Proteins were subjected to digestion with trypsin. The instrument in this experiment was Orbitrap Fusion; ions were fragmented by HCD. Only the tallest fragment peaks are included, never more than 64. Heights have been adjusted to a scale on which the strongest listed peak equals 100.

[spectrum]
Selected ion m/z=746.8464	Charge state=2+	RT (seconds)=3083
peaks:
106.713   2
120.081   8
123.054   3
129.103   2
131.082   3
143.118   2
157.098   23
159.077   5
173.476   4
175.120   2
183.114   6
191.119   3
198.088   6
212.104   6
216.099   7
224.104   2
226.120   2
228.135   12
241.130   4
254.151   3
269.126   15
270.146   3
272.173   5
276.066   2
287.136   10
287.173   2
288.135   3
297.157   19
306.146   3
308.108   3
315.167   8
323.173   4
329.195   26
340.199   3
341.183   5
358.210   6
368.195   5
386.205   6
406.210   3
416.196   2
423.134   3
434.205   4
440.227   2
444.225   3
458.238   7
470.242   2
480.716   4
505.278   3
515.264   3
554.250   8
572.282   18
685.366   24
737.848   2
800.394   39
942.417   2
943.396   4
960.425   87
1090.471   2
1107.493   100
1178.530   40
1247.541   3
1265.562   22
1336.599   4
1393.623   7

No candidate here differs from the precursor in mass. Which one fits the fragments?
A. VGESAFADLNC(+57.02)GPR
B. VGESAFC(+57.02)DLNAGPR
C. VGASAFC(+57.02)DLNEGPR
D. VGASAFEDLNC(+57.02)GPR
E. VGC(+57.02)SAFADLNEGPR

Result: C, VGASAFC(+57.02)DLNEGPR.

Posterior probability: 0.99
Annotation: {"175.120": "y1", "272.173": "y2", "329.195": "y3", "458.238": "y4", "572.282": "y5", "685.366": "y6", "800.394": "y7", "960.425": "y8", "480.716": "y8^2", "1107.493": "y9", "554.250": "y9^2", "1178.530": "y10", "1265.562": "y11", "1336.599": "y12", "1393.623": "y13", "157.098": "b2", "228.135": "b3", "315.167": "b4", "386.205": "b5", "440.227": "y4-18", "942.417": "y8-18", "943.396": "y8-17", "1090.471": "y9-17", "297.157": "b4-18", "368.195": "b5-18", "515.264": "b6-18", "129.103": "a2", "287.173": "a4", "358.210": "a5", "737.848": "parent-18^2", "131.082": "AS-28 internal", "159.077": "AS internal", "198.088": "GAS-18 internal", "216.099": "GAS internal", "276.066": "C(+57.02)D internal", "287.136": "GASA internal", "288.135": "SAF-18 internal", "306.146": "SAF internal", "308.108": "FC(+57.02) internal", "423.134": "FC(+57.02)D internal", "120.081": "imm. F"}